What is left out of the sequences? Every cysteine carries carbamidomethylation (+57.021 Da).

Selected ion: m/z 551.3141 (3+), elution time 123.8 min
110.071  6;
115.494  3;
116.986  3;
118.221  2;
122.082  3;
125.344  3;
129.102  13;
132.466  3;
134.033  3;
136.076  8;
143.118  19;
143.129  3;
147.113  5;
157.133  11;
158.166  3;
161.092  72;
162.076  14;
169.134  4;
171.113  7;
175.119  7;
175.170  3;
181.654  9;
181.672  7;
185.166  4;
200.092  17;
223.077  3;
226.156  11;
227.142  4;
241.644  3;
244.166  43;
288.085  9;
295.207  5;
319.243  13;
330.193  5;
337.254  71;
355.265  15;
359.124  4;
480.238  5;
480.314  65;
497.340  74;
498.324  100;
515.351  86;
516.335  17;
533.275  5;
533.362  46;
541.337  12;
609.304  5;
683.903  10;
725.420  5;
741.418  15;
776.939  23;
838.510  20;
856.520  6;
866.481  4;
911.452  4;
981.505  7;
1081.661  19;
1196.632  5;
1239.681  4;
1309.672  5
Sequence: VADGDIPKDILTGIPK - almost certain
Mods: none
Theoretical neutral mass: 1650.9192 Da
Intensity explained: 22%
From protein: Probable conserved lipoprotein LppZ (lppZ, I6Y293)
Position in protein: 154-169
Species: Mycobacterium tuberculosis
Identified fragments:
147.11 y1+
244.17 y2+
856.52 y8+
1081.66 y10+
541.34 y10++
683.90 y13++
741.42 y14++
776.94 y15++
171.11 b2+
911.45 b9+
129.10 y1-H2O+
226.16 y2-H2O+
227.14 y2-NH3+
838.51 y8-H2O+
143.12 a2+

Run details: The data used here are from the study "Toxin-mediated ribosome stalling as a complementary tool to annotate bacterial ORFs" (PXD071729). The analysed material came from Mycobacterium tuberculosis H37Rv. Proteolysis was carried out with trypsin. Acquisition instrument: Orbitrap Eclipse.